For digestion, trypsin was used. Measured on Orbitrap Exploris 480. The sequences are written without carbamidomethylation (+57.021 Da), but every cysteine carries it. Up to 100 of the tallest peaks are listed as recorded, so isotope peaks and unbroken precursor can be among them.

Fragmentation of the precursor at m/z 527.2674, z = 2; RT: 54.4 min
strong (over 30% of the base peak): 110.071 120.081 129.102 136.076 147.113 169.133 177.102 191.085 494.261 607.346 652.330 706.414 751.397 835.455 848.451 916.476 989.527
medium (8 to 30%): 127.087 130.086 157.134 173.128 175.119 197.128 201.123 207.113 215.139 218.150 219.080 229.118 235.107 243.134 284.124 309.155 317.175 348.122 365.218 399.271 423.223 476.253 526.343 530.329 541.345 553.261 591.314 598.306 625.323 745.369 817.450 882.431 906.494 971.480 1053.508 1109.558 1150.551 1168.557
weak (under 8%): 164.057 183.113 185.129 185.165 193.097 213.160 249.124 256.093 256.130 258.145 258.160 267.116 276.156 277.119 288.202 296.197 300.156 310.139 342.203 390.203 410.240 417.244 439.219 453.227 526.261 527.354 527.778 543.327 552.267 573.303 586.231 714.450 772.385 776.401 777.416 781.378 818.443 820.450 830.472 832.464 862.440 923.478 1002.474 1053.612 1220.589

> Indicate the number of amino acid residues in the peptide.
Number of residues: 9.

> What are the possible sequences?
M[+15.9949]AEVIEFAK
Probability: 99%

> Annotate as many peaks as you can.
120.081 = imm. F; 129.102 = y1-H2O; 130.086 = y1-NH3; 147.113 = y1; 191.085 = a2; 201.123 = y2-NH3; 218.150 = y2; 219.080 = b2; 284.124 = b3-CH4SO; 300.156 = internal-AEV; 342.203 = internal-EVI; 348.122 = b3; 365.218 = y3; 390.203 = internal-IEF; 476.253 = y4-H2O; 494.261 = y4; 607.346 = y5; 625.323 = b6-CH4SO; 706.414 = y6; 772.385 = b7-CH4SO; 817.450 = y7-H2O; 835.455 = y7; 906.494 = y8

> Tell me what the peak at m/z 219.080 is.
That peak, m/z 219.080, is b2: the first 2 residues (MA), charge 1+.

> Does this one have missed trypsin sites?
None present.

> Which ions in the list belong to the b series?
b2 and b3.

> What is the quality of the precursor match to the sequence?
Calculation gives m/z 527.2679, hence an error of -0.9 ppm.